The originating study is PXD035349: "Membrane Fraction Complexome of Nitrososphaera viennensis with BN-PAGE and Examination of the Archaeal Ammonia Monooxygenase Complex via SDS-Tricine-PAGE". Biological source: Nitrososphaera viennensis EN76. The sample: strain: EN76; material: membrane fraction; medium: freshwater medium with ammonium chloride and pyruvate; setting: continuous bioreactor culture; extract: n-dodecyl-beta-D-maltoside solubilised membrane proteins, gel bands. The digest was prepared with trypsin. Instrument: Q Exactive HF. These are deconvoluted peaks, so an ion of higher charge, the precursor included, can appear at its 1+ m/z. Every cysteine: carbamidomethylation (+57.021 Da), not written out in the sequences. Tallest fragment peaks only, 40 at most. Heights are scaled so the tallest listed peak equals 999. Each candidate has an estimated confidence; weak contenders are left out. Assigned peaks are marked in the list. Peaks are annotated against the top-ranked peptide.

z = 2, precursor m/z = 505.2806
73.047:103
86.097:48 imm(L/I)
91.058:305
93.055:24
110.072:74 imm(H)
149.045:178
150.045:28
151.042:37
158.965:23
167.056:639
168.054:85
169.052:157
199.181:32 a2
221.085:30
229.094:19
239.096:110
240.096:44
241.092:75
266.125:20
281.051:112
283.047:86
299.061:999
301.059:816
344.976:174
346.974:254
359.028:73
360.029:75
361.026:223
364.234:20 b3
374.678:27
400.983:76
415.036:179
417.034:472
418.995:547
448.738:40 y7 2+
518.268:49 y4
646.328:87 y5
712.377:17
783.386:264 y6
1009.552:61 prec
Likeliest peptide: LLHQQQSR (confidence 90%)
Modifications: none | Mass error: +0.2 ppm | Matched intensity: 10% | Backbone bonds with an ion: 4 of 7 | Protein match: Uncharacterized protein (NVIE_029910, A0A060HP49) | Position in protein: 11-18 | Protein's organism: Nitrososphaera viennensis | Precursor neutral mass: 1008.547 Da